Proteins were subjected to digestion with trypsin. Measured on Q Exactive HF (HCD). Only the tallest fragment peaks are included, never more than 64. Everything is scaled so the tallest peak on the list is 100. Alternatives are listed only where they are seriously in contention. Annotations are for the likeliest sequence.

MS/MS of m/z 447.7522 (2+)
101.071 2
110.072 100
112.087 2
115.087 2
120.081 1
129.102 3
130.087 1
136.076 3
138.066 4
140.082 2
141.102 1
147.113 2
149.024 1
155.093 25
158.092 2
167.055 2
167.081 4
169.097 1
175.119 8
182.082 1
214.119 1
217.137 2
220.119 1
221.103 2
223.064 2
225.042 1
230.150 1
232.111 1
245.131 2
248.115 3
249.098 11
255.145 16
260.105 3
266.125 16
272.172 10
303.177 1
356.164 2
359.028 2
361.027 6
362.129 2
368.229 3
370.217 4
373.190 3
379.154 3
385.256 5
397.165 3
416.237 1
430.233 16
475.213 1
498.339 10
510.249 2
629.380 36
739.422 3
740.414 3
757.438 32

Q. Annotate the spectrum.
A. {"110.072": "Imm-H", "629.380": "y5", "757.438": "y6", "255.145": "y2-NH3", "266.125": "b2", "249.098": "b2-NH3", "272.172": "y2", "498.339": "y4", "175.119": "y1", "385.256": "y3", "379.154": "b3-H2O", "740.414": "y6-NH3", "248.115": "b2-H2O", "368.229": "y3-NH3", "373.190": "int QMI", "397.165": "b3", "260.105": "int QM", "217.137": "int MI-CO", "158.092": "y1-NH3", "510.249": "b4", "112.087": "Imm-R-NH3", "101.071": "Imm-Q", "245.131": "int MI", "232.111": "int QM-CO"}

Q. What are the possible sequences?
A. HQMILPR (99%)

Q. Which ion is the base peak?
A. m/z 110.072: Imm-H, the immonium ion of histidine.

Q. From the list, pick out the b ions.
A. b2, b3 and b4.

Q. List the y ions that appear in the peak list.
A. y1, y2, y3, y4, y5 and y6.

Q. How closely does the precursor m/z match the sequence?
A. -0.8 ppm, based on a calculated m/z of 447.7525.